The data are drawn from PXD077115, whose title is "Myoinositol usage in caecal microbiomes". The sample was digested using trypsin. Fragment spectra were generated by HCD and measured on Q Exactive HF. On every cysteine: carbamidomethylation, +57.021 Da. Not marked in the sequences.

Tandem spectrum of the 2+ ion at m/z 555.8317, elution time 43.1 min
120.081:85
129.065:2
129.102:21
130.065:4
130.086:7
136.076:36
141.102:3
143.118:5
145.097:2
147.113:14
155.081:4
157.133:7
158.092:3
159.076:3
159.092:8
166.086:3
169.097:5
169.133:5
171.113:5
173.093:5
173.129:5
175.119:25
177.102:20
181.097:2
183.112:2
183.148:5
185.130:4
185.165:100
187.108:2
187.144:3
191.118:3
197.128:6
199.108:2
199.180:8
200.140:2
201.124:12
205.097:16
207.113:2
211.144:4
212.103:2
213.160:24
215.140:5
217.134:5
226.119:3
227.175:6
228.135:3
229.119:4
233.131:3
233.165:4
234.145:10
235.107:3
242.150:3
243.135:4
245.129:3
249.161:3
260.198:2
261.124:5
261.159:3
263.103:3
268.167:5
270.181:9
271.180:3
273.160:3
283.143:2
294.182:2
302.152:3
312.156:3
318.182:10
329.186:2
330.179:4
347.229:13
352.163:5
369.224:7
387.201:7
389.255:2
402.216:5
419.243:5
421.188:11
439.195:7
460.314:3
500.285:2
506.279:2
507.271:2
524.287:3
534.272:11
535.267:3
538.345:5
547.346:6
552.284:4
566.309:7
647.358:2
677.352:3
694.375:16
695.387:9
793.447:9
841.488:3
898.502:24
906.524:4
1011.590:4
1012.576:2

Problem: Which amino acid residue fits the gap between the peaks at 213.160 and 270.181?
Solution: Gap: 57.021 | Match: glycine (G) | Residue mass: 57.021

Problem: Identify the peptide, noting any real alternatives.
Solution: VIGFFSIISK
Estimated confidence: confident

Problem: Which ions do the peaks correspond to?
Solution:
Imm-F 120.081
y1-H2O 129.102
y1-NH3 130.086
y1 147.113
a2 185.165
b2 213.160
y2 234.145
b3 270.181
internal-IGF 318.182
y3 347.229
internal-GFFS 439.195
y4 460.314
y5 547.346
y7 841.488
y8 898.502
y9 1011.590

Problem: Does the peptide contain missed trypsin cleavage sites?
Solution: Missed sites: 0.